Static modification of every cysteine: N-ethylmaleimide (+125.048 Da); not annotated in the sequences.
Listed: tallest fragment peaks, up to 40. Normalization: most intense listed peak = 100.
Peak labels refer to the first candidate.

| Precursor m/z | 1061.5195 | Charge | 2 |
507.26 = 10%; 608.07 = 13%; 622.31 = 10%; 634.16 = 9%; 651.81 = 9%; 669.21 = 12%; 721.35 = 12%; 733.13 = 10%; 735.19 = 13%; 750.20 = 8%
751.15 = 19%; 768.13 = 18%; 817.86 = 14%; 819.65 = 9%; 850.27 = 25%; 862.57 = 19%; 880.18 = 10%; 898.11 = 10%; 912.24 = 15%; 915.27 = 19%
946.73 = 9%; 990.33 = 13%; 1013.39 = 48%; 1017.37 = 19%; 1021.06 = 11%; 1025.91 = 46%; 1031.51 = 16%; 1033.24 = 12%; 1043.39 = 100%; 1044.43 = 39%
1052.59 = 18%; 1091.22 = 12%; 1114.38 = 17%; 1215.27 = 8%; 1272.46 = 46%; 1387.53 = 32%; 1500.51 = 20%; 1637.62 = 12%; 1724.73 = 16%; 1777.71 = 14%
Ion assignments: y8 = 1013.39 | y9 +T = 1114.38 | y10²⁺ +T = 608.07 | y11 +G = 1272.46 | y12 +D = 1387.53 | y13 +L = 1500.51 | y14 +H = 1637.62 | y15 +S = 1724.73 | y16²⁺ +V = 912.24 | b6 = 622.31 | b7 +L = 735.19 | b8 +D = 850.27 | b16 = 1777.71 | b10-H2O = 990.33 | precursor-H2O²⁺ = 1052.59
Proposed peptide: NALVSHLDGTTPVCEDIGR
Confidence in the match: very strong, 99%
Modifications: only the fixed ones | Calculated mass: 2121.0161 Da | Explained intensity: 40% | Backbone bonds with an ion: 10 of 18 | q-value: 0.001 | Organism: Mus musculus | Precursor neutral mass: 2121.024 Da | Order not shown by the fragments: N1-L3, P12-D16, I17-R19

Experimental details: The proteins were cleaved with trypsin. Fragmentation was carried out by CID, with Orbitrap Fusion Lumos as the instrument. Fragment m/z values are accurate only to about 0.5.